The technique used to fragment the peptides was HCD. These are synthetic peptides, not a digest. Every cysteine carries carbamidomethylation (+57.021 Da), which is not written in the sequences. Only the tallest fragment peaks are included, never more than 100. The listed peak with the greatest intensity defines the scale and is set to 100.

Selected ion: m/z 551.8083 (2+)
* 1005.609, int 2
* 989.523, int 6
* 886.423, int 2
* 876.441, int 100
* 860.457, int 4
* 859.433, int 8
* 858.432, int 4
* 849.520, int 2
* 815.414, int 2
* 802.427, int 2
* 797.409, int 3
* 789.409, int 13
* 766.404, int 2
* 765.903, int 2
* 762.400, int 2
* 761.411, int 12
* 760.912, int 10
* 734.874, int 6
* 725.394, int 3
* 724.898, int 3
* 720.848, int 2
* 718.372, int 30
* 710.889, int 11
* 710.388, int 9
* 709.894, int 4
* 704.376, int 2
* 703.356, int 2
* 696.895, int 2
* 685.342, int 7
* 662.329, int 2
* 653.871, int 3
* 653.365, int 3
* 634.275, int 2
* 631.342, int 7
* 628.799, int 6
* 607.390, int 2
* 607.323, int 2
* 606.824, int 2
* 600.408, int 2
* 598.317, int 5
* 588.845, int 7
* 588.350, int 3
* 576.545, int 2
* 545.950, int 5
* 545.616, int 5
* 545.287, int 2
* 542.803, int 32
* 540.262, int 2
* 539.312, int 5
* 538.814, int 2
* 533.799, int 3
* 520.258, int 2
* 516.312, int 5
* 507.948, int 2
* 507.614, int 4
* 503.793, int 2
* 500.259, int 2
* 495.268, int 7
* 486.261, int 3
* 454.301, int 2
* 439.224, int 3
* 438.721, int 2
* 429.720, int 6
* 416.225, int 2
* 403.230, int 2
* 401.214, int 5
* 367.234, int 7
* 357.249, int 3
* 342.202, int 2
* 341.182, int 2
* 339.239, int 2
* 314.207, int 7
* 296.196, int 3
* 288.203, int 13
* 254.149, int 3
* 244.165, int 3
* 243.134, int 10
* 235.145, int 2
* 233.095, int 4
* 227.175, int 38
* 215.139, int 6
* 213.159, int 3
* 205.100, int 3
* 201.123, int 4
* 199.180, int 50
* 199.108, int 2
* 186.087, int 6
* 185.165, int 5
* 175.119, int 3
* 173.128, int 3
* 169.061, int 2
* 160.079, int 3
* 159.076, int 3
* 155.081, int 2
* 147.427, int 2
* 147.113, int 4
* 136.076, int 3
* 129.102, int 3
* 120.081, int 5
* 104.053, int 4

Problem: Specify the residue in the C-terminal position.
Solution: Arginine, written R.

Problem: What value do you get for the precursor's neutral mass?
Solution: Result 1101.602 Da; calc: (m/z − 1.00728) × 2.

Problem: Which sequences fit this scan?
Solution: LLSASDLDLR 99%

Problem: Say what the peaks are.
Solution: y8 = 876.441 | a2 = 199.180 | b2 = 227.175 | p-H2O 2+ = 542.803 | y6 = 718.372 | y7 = 789.409 | y2 = 288.203 | b3 = 314.207 | b4-H2O = 367.234 | y5 = 631.342 | y9 2+ = 495.268 | y8-H2O 2+ = 429.720 | y9 = 989.523 | y4 = 516.312 | internal LS = 201.123 | y8-H2O = 858.432 | y9-H2O 2+ = 486.261 | internal SA = 159.076 | b3-H2O = 296.196 | y1 = 175.119 | internal LS-CO = 173.128 | b8-H2O = 797.409 | y3 = 403.230 | internal LDL = 342.202 | b8 = 815.414 | y8 2+ = 438.721

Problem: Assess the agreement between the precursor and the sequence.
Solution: Computed m/z 551.8088, giving -0.9 ppm error.

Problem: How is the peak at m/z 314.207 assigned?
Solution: That peak, m/z 314.207, is b3: the first 3 residues (LLS), charge 1+.

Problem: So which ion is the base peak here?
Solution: m/z 876.441 is y8: the last 8 residues (SASDLDLR), charge 1+.

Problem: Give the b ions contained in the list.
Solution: b2, b3 and b8.